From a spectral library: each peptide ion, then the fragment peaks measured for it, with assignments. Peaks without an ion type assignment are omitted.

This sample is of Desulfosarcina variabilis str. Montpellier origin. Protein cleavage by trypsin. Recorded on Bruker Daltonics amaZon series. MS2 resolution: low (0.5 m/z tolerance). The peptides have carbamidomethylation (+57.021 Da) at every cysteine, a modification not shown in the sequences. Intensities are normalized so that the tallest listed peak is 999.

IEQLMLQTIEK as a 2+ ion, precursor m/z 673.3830
371.2	55	b(3)
484.3	130	b(4)
490.2	105	y(4)
615.3	158	b(5)
618.4	124	y(5)
664.7	999	prec-H2O²⁺
711.3	55	b(6)-NH3
728.4	202	b(6)
731.5	120	y(6)
862.6	192	y(7)
Assignment confidence: 99%

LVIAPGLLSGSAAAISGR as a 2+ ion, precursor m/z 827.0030
232.0	321	y(2)
319.1	999	y(3)
397.4	257	b(4)
432.3	376	y(4)
503.3	338	y(5)
523.4	66	a(6)
574.4	335	y(6)
645.4	318	y(7)
664.5	657	b(7)
720.9	263	y(16)²⁺
732.4	230	y(8)
777.6	290	b(8)
789.5	645	y(9)
818.0	899	prec-H2O²⁺
846.6	76	b(9)-H2O
876.6	454	y(10)
921.6	177	b(10)
989.6	309	y(11)
1008.7	268	b(11)
1150.9	173	b(13)
1221.9	235	b(14)
1256.8	896	y(14)
1334.9	719	b(15)
1421.9	170	b(16)
Assignment confidence: 99%